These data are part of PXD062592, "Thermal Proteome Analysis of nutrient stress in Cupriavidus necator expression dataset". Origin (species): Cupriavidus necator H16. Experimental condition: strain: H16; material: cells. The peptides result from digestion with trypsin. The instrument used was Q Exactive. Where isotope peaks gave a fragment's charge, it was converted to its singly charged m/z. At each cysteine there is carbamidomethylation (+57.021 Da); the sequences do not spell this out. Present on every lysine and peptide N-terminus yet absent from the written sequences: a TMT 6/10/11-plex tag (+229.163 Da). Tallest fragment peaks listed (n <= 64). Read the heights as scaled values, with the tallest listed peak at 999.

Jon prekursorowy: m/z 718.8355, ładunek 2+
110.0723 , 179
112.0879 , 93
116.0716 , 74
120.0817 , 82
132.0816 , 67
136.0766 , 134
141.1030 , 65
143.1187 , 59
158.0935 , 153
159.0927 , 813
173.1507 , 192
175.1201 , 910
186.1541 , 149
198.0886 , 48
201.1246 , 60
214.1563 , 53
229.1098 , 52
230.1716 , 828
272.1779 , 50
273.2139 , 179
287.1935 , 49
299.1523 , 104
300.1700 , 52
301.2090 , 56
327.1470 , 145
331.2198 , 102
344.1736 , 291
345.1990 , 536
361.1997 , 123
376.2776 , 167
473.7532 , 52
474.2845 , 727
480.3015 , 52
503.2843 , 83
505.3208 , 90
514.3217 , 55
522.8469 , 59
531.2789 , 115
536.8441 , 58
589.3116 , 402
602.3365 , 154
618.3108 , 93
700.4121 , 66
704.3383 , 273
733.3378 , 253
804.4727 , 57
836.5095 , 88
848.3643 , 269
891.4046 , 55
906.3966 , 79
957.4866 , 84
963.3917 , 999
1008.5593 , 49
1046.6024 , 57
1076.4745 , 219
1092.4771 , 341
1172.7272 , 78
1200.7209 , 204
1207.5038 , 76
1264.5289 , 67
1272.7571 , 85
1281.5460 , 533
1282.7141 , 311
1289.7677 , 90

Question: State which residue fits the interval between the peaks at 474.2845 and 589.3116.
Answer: Spacing 115.0271 -> aspartate (D), residue mass 115.0269.

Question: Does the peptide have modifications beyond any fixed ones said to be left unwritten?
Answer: No, none.

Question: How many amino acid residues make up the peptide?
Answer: 9 residues long.

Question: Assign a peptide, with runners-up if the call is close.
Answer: DWSDDDIWR (near certain)

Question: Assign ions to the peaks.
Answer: 112.0879 -> R-17 immonium, 158.0935 -> y1-17, 159.0927 -> W immonium, 175.1201 -> y1, 230.1716 -> cleaved tag, 272.1779 -> int. IW-28, 300.1700 -> int. IW, 344.1736 -> y2-17, 345.1990 -> b1, 361.1997 -> y2, 474.2845 -> y3, 503.2843 -> a2, 531.2789 -> b2, 589.3116 -> y4, 618.3108 -> b3, 704.3383 -> y5, 733.3378 -> b4, 848.3643 -> b5, 906.3966 -> y7, 963.3917 -> b6, 1076.4745 -> b7, 1092.4771 -> y8